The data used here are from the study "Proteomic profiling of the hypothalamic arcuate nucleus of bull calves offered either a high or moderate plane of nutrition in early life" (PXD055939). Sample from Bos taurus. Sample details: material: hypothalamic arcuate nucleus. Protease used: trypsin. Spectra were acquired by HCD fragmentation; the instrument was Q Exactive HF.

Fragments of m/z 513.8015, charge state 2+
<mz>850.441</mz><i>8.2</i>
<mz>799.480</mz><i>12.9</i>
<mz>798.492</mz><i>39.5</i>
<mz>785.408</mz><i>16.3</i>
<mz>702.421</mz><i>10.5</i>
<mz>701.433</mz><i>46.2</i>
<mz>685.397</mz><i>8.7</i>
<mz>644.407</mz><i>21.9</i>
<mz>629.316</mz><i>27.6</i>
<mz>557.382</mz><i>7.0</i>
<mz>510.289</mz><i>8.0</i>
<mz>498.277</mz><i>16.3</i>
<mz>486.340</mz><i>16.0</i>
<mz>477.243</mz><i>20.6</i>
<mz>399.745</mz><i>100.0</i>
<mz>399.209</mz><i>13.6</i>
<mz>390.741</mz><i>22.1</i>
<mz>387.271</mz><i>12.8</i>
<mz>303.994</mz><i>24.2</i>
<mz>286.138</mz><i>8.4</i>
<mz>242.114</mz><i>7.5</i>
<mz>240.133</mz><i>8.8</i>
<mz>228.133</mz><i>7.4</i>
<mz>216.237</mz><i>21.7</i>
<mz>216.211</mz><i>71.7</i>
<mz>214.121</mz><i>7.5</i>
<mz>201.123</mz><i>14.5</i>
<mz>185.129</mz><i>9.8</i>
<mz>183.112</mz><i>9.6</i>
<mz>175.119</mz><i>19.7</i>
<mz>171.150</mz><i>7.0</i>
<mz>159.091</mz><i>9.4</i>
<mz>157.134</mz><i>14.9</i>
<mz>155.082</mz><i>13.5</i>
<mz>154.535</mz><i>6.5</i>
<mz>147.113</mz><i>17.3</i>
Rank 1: LDPGSAVLVR [99%]
Formula: C45H79N13O14; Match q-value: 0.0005; Taxon: Bos taurus; Neutral mass: 1025.588 Da
Interpreted peaks: int PG at 155.082, y1 at 175.119, a2 at 201.123, int PGS at 242.114, y3 at 387.271, y8-H2O++ at 390.741, y8++ at 399.745, y4 at 486.340, y5 at 557.382, y6 at 644.407, y7 at 701.433, y8 at 798.492
Further peaks fit a co-eluting peptide: LAQSNGWGVMVSHR (3+, m/z 514.59): b2 at 185.129, y3 at 399.209, y4 at 498.277, y5 at 629.316, y7 at 785.408